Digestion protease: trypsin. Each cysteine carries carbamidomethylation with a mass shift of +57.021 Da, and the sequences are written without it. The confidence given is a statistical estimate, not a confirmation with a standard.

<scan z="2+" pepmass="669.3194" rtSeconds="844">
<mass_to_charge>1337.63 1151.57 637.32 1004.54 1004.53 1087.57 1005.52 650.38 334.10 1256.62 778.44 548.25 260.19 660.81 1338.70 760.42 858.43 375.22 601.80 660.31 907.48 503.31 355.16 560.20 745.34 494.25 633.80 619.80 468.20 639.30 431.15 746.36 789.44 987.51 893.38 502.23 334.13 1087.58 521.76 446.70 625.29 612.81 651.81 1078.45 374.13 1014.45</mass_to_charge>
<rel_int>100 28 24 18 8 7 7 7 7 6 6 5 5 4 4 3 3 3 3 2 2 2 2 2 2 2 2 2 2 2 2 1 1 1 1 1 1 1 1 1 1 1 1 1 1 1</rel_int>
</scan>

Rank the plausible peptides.
  ADM[Oxidation]PEQFKDLK - near certain, 99%

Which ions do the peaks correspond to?
260.19,y2
334.10,b3
355.16,int(PEQ)
374.13,int(M[Oxidation]PE)
375.22,y3
494.25,y8-17(2+)
502.23,int(PEQF)
503.31,y4
560.20,b5
601.80,y10-64(2+)
625.29,y10-17(2+)
633.80,y10(2+)
637.32,parent-64(2+)
650.38,y5
660.31,parent-18(2+)
660.81,parent-17(2+)
745.34,int(PEQFKD)
778.44,y6
907.48,y7
987.51,y8-17
1004.54,y8
1014.45,b9-64
1078.45,b9
1087.57,y9-64
1151.57,y9
1337.63,parent

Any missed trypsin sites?
1, located after K8.

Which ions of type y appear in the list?
y2, y3, y4, y5, y6, y7, y8, y9 and y10.

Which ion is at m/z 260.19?
What appears at m/z 260.19 is y2, namely the last 2 residues (LK), charge 1+.

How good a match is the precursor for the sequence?
Against the calculated m/z of 669.3239, the error is -6.8 ppm.